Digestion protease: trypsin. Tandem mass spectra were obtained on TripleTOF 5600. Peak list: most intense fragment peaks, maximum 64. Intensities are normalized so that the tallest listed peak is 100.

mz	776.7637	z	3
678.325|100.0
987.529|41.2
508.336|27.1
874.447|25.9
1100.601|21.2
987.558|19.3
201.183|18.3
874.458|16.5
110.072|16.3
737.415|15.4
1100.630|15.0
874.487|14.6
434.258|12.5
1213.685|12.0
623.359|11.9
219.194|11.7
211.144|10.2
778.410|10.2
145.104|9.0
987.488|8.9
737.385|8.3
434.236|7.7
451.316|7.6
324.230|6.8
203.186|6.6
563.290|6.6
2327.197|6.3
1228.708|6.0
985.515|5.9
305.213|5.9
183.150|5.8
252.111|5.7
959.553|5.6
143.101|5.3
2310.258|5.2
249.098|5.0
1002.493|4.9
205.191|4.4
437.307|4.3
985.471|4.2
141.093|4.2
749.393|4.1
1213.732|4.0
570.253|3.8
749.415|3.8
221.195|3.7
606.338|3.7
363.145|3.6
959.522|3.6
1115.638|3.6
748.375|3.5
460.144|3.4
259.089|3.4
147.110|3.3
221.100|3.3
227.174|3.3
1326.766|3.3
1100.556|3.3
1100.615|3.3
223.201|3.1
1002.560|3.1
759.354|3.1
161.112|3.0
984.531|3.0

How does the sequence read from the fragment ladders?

The neutral mass calculated from the precursor m/z 776.7637 and charge 3+ is 2327.269 Da.

The y series goes from the C-terminus, and its starting value is water plus a proton (19.018):
y1 451.316: +432.298 = K(+304.21)
y2 508.336: +57.020 = G
y3 623.359: +115.023 = D
y4 737.415: +114.056 = N
y5 874.458: +137.043 = H
Gap from the last y ion to MH+: 1453.82 = a gap, left open

From a start of one proton (1.007), the b ions read from the N-terminal end:
b1 434.258: +433.251 = E with the terminal +304.21
b2 563.290: +129.032 = E
b3 678.325: +115.035 = D
b5 874.447: +196.122 = a gap, perhaps P + V
b6 987.529: +113.082 = L/I
b7 1100.615: +113.086 = L/I
b8 1213.685: +113.070 = L/I
b9 1326.766: +113.081 = L/I

The complement of y 874.458 lies 128.06 from b 1326.766: Q

Together the steps give (+304.21)-EED[196.122 Da]LLLLQHNDGK(+304.21), with each open stretch written as its mass. Any L could be I.

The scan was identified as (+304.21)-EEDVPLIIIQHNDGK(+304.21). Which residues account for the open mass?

- VP: calculated 196.121, observed 196.122
Total: 2327.295 Da calculated, 2327.269 Da from the precursor.

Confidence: secure, 99%
Fragment matches:
* 110.072 = immonium H
* 183.150 = int PL-CO
* 211.144 = int PL
* 227.174 = int LI
* 252.111 = int HN
* 305.213 = tag ion
* 324.230 = int PLI
* 434.258 = b1
* 451.316 = y1
* 508.336 = y2
* 563.290 = b2
* 606.338 = y3-NH3
* 623.359 = y3
* 678.325 = b3
* 737.415 = y4
* 874.447 = b5
* 874.458 = y5
* 874.487 = y13-H2O++
* 984.531 = y6-H2O
* 985.515 = y6-NH3
* 987.529 = b6
* 1100.615 = b7
* 1213.685 = b8
* 1228.708 = y8
* 1326.766 = b9